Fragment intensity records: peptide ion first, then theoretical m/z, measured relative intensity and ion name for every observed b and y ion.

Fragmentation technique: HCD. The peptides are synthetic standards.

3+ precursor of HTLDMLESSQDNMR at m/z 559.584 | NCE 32
• MZ:175.119 | y:203 | assignment:y1+
• MZ:239.114 | y:135 | assignment:b2+
• MZ:306.159 | y:62 | assignment:y2+
• MZ:332.148 | y:44 | assignment:y5++
• MZ:352.198 | y:34 | assignment:b3+
• MZ:356.178 | y:28 | assignment:b6++
• MZ:375.664 | y:49 | assignment:y6++
• MZ:419.180 | y:37 | assignment:y7++
• MZ:420.202 | y:296 | assignment:y3+
• MZ:420.700 | y:20 | assignment:b7++
• MZ:467.225 | y:477 | assignment:b4+
• MZ:535.229 | y:473 | assignment:y4+
• MZ:598.265 | y:1000 | assignment:b5+
• MZ:663.277 | y:415 | assignment:y11++
• MZ:663.288 | y:415 | assignment:y5+
• MZ:711.349 | y:526 | assignment:b6+
• MZ:750.320 | y:369 | assignment:y6+
• MZ:837.352 | y:714 | assignment:y7+
• MZ:840.392 | y:196 | assignment:b7+
• MZ:927.424 | y:21 | assignment:b8+
• MZ:966.395 | y:296 | assignment:y8+
• MZ:1079.479 | y:15 | assignment:y9+

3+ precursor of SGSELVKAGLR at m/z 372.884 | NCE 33
• MZ:145.061 | y:284 | assignment:b2+
• MZ:175.119 | y:209 | assignment:y1+
• MZ:232.093 | y:27 | assignment:b3+
• MZ:272.682 | y:136 | assignment:y5++
• MZ:288.203 | y:24 | assignment:y2+
• MZ:322.216 | y:63 | assignment:y6++
• MZ:345.224 | y:249 | assignment:y3+
• MZ:361.135 | y:25 | assignment:b4+
• MZ:378.758 | y:126 | assignment:y7++
• MZ:416.262 | y:806 | assignment:y4+
• MZ:443.279 | y:71 | assignment:y8++
• MZ:474.219 | y:15 | assignment:b5+
• MZ:486.795 | y:116 | assignment:y9++
• MZ:515.306 | y:158 | assignment:y10++
• MZ:544.357 | y:1000 | assignment:y5+
• MZ:643.425 | y:607 | assignment:y6+
• MZ:756.509 | y:246 | assignment:y7+
• MZ:885.552 | y:43 | assignment:y8+

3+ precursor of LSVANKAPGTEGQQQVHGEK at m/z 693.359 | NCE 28
• MZ:147.113 | y:116 | assignment:y1+
• MZ:201.123 | y:412 | assignment:b2+
• MZ:276.155 | y:27 | assignment:y2+
• MZ:285.156 | y:15 | assignment:y5++
• MZ:300.192 | y:109 | assignment:b3+
• MZ:333.177 | y:462 | assignment:y3+
• MZ:371.229 | y:132 | assignment:b4+
• MZ:470.236 | y:416 | assignment:y4+
• MZ:477.244 | y:72 | assignment:y8++
• MZ:485.272 | y:62 | assignment:b5+
• MZ:505.754 | y:381 | assignment:y9++
• MZ:534.788 | y:47 | assignment:b11++
• MZ:563.299 | y:28 | assignment:b12++
• MZ:569.304 | y:220 | assignment:y5+
• MZ:570.276 | y:155 | assignment:y10++
• MZ:613.367 | y:94 | assignment:b6+
• MZ:620.799 | y:51 | assignment:y11++
• MZ:627.328 | y:298 | assignment:b13++
• MZ:649.310 | y:25 | assignment:y12++
• MZ:684.404 | y:520 | assignment:b7+
• MZ:691.357 | y:88 | assignment:b14++
• MZ:697.363 | y:284 | assignment:y6+
• MZ:697.837 | y:981 | assignment:y13++
• MZ:733.355 | y:648 | assignment:y14++
• MZ:755.386 | y:97 | assignment:b15++
• MZ:797.403 | y:264 | assignment:y15++
• MZ:804.921 | y:81 | assignment:b16++
• MZ:825.421 | y:314 | assignment:y7+
• MZ:854.424 | y:546 | assignment:y16++
• MZ:873.450 | y:237 | assignment:b17++
• MZ:889.943 | y:1000 | assignment:y17++
• MZ:901.961 | y:28 | assignment:b18++
• MZ:939.477 | y:656 | assignment:y18++
• MZ:953.480 | y:80 | assignment:y8+
• MZ:966.482 | y:152 | assignment:b19++
• MZ:982.993 | y:525 | assignment:y19++
• MZ:1010.501 | y:327 | assignment:y9+
• MZ:1068.568 | y:104 | assignment:b11+
• MZ:1125.590 | y:25 | assignment:b12+
• MZ:1139.544 | y:67 | assignment:y10+
• MZ:1253.648 | y:48 | assignment:b13+
• MZ:1297.613 | y:59 | assignment:y12+
• MZ:1394.666 | y:175 | assignment:y13+
• MZ:1465.703 | y:24 | assignment:y14+

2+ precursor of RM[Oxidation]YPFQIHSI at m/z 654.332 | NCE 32
• MZ:110.071 | y:1000 | assignment:imm H
• MZ:132.102 | y:15 | assignment:y1+
• MZ:219.134 | y:63 | assignment:y2+
• MZ:356.193 | y:350 | assignment:y3+
• MZ:420.197 | y:108 | assignment:b6++
• MZ:467.207 | y:108 | assignment:b3+
• MZ:469.277 | y:40 | assignment:y4+
• MZ:476.739 | y:30 | assignment:b7++
• MZ:545.269 | y:200 | assignment:b8++
• MZ:588.785 | y:146 | assignment:b9++
• MZ:711.328 | y:208 | assignment:b5+
• MZ:839.387 | y:467 | assignment:b6+
• MZ:841.457 | y:23 | assignment:y7+
• MZ:952.471 | y:711 | assignment:b7+
• MZ:1089.530 | y:23 | assignment:b8+

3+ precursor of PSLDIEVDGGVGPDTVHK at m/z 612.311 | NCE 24
• MZ:147.113 | y:118 | assignment:y1+
• MZ:185.092 | y:103 | assignment:b2+
• MZ:284.172 | y:120 | assignment:y2+
• MZ:298.176 | y:51 | assignment:b3+
• MZ:348.687 | y:180 | assignment:y6++
• MZ:377.198 | y:764 | assignment:y7++
• MZ:383.240 | y:22 | assignment:y3+
• MZ:413.203 | y:161 | assignment:b4+
• MZ:426.732 | y:135 | assignment:y8++
• MZ:455.243 | y:84 | assignment:y9++
• MZ:483.754 | y:201 | assignment:y10++
• MZ:526.287 | y:190 | assignment:b5+
• MZ:541.267 | y:137 | assignment:y11++
• MZ:590.801 | y:131 | assignment:y12++
• MZ:599.315 | y:59 | assignment:y5+
• MZ:655.323 | y:419 | assignment:y13++
• MZ:655.330 | y:419 | assignment:b6+
• MZ:696.367 | y:419 | assignment:y6+
• MZ:711.865 | y:68 | assignment:y14++
• MZ:753.389 | y:1000 | assignment:y7+
• MZ:754.398 | y:480 | assignment:b7+
• MZ:769.378 | y:146 | assignment:y15++
• MZ:825.920 | y:168 | assignment:y16++
• MZ:844.910 | y:57 | assignment:b17++
• MZ:852.457 | y:88 | assignment:y8+
• MZ:869.425 | y:283 | assignment:b8+
• MZ:869.436 | y:283 | assignment:y17++
• MZ:909.479 | y:91 | assignment:y9+
• MZ:926.447 | y:41 | assignment:b9+
• MZ:966.500 | y:135 | assignment:y10+
• MZ:983.468 | y:425 | assignment:b10+
• MZ:1081.527 | y:123 | assignment:y11+
• MZ:1082.536 | y:133 | assignment:b11+

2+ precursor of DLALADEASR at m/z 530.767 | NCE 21
• MZ:175.119 | y:13 | assignment:y1+
• MZ:229.118 | y:489 | assignment:b2+
• MZ:262.151 | y:39 | assignment:y2+
• MZ:300.155 | y:794 | assignment:b3+
• MZ:324.651 | y:4 | assignment:y6++
• MZ:333.188 | y:43 | assignment:y3+
• MZ:381.193 | y:45 | assignment:y7++
• MZ:413.239 | y:276 | assignment:b4+
• MZ:416.712 | y:181 | assignment:y8++
• MZ:462.231 | y:57 | assignment:y4+
• MZ:473.254 | y:12 | assignment:y9++
• MZ:484.277 | y:123 | assignment:b5+
• MZ:577.258 | y:381 | assignment:y5+
• MZ:599.304 | y:16 | assignment:b6+
• MZ:648.295 | y:1000 | assignment:y6+
• MZ:728.346 | y:13 | assignment:b7+
• MZ:761.379 | y:583 | assignment:y7+
• MZ:799.383 | y:13 | assignment:b8+
• MZ:832.416 | y:537 | assignment:y8+
• MZ:886.415 | y:6 | assignment:b9+